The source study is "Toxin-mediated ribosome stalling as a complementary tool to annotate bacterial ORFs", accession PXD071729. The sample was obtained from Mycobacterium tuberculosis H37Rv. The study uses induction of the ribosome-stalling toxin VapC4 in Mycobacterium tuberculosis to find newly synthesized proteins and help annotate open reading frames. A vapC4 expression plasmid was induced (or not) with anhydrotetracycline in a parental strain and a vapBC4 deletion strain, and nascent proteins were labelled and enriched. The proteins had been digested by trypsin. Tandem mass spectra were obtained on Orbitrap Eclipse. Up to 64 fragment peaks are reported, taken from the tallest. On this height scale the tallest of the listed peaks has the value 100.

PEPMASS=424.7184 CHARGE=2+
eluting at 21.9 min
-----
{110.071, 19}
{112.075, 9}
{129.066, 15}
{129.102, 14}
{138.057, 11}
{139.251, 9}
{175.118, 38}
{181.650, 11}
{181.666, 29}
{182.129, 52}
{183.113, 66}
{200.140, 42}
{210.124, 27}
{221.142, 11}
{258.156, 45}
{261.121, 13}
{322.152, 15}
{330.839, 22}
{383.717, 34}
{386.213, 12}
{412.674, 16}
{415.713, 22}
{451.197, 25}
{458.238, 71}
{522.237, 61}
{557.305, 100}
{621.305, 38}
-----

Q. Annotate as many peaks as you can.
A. 557.305: y5-64, 458.238: y4-64, 522.237: y4, 258.156: y2-64, 200.140: a2, 621.305: y5, 175.118: y1, 210.124: b2-18, 451.197: y3, 415.713: precursor-18^2+, 322.152: y2

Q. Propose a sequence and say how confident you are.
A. {"QVVAEM[Oxidation]R": "99%"}